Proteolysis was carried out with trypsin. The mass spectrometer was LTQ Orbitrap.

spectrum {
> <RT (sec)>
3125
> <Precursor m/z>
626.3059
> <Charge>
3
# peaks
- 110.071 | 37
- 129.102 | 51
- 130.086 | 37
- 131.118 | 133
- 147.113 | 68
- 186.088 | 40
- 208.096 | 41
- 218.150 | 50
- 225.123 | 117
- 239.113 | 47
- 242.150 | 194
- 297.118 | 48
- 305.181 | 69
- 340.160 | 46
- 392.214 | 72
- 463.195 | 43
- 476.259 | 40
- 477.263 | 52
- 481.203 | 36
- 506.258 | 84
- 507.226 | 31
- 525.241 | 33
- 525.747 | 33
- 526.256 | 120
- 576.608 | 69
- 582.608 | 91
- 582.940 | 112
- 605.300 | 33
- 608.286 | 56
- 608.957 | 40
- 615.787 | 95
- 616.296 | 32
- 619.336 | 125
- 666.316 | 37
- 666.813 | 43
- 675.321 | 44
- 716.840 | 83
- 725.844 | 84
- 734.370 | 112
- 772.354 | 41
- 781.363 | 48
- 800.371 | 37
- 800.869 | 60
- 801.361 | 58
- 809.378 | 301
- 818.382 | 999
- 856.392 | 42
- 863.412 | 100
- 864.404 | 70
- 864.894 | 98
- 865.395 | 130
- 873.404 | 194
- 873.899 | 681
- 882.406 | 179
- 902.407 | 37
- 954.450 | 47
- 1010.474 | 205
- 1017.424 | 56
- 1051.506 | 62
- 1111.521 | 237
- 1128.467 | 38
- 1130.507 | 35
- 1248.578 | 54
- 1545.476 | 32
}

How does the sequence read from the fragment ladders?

The precursor appears at m/z 626.3059 with charge 3+; its neutral mass is 1875.896 Da.

y ladder, starting at 19.018 for water plus a proton, read from the C-terminus:
y1 147.113: +128.095 = K
y2 218.150: +71.037 = A
y3 305.181: +87.031 = S
y4 392.214: +87.033 = S
y5 506.258: +114.044 = N
y6 619.336: +113.078 = L/I
y7 734.370: +115.034 = D
y8 863.412: +129.042 = E
y9 1010.474: +147.062 = F
y10 1111.521: +101.047 = T
y11 1248.578: +137.057 = H
From the final y ion to the whole peptide (MH+): 628.33 = a stretch of undetermined residues

Putting the steps together: (628.33 Da)HTFEDLNSSAK. This is not a full sequence. Each L may be isoleucine.

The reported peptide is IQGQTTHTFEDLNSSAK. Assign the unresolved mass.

- IQGQTT: calculated 628.318, observed 628.33
Peptide mass: 1875.896 Da (calculated).

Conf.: 99%
Peak assignments:
y1 147.113
y2 218.150
y3 305.181
y4 392.214
y5 506.258
y6 619.336
y7 734.370
y8 863.412
y9 1010.474
y10 1111.521
y11 1248.578
y12(2+) 675.321
y13(2+) 725.844
y15(2+) 818.382
y16(2+) 882.406
b2 242.150
y1-H2O 129.102
y1-NH3 130.086
y11-H2O(2+) 615.787
y12-H2O(2+) 666.316
y12-NH3(2+) 666.813
y13-H2O(2+) 716.840
y14-NH3(2+) 781.363
y15-H2O(2+) 809.378
y16-H2O(2+) 873.404
y16-NH3(2+) 873.899
b2-NH3 225.123
internal QG 186.088
internal TH 239.113
internal TTH 340.160
immonium H 110.071